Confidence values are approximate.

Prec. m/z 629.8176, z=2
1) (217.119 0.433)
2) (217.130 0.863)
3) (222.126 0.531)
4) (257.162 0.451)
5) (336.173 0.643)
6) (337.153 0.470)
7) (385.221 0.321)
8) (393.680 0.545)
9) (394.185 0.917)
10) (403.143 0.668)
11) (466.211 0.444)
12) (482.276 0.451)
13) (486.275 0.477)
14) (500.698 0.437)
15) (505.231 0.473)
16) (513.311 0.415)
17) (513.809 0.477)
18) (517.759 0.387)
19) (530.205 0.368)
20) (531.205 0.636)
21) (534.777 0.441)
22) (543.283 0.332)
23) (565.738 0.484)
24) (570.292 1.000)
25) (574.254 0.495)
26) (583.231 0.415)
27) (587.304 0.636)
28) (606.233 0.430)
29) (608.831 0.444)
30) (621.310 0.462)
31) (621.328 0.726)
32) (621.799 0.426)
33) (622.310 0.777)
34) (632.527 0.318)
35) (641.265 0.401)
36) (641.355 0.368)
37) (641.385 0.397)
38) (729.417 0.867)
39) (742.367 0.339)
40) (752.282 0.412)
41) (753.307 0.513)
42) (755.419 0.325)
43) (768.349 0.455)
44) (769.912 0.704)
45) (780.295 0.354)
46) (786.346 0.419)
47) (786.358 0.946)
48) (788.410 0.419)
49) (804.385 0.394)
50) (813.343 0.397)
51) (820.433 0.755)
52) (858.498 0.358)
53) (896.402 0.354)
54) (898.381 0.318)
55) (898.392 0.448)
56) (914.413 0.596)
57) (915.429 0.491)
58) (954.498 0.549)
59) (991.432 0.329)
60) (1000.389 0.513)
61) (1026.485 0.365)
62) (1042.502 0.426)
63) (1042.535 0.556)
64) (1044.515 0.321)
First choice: (+42.01)-MNNQKQQKPT [high, 99%]
Monoisotopic mass: 1257.6136 Da
Matched intensity: 29%
Bonds covered: 7 of 9
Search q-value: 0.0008
Residues whose order the peaks leave open: N3-Q4, K5-Q6
Annotation: b9^2 570.292, b6 786.358, y6 729.417, b7 914.413, y8-NH3 954.498, b6^2 393.680, y8^2 486.275, parent-NH3^2 621.310, b6-H2O 768.349, y9-NH3^2 534.777, y2 217.119, b8 1042.502, KQQK internal 513.311, b5-NH3 641.265, b4 530.205, b7-H2O 896.402, y9^2 543.283, QKQ internal 385.221

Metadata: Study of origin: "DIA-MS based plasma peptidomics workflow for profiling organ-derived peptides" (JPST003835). The biological source of the sample is Mus musculus. No enzymatic digestion preceded the measurement of these peptides. Spectra were acquired on timsTOF HT.